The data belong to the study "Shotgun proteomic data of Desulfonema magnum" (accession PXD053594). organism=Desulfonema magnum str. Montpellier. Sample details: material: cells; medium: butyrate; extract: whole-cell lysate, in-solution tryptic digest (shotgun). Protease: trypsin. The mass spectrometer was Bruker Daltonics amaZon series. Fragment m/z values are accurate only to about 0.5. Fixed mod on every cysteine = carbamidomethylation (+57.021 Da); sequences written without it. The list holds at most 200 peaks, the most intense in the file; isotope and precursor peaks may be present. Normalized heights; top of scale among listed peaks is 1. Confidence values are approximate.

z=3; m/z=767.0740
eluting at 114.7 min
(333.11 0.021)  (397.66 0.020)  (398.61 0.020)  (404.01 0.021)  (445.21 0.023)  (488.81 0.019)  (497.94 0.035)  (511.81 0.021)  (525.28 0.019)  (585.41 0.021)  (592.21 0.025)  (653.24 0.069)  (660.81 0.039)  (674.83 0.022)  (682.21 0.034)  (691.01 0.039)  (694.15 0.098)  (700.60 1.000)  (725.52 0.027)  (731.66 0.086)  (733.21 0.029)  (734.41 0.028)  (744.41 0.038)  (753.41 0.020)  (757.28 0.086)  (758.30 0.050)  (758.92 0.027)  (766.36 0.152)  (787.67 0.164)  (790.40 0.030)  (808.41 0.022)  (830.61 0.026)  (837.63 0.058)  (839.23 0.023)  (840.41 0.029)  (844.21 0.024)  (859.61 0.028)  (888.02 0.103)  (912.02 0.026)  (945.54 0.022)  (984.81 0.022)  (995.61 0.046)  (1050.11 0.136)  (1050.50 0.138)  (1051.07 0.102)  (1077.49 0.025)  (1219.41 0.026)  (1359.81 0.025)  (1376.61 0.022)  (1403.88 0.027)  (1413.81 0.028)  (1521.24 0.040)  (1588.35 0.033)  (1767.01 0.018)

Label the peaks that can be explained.
333.11: y2; 497.94: b9^2; 511.81: y9^2; 525.28: b5; 653.24: y12^2; 674.83: b13^2; 700.60: y19^3; 731.66: y13^2; 787.67: y14^2; 837.63: y15^2; 840.41: b16^2; 888.02: y16^2; 1050.50: y19^2; 1767.01: b17

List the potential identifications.
SIPNLTVIRPADATETSEAWK
Estimated probability: 99%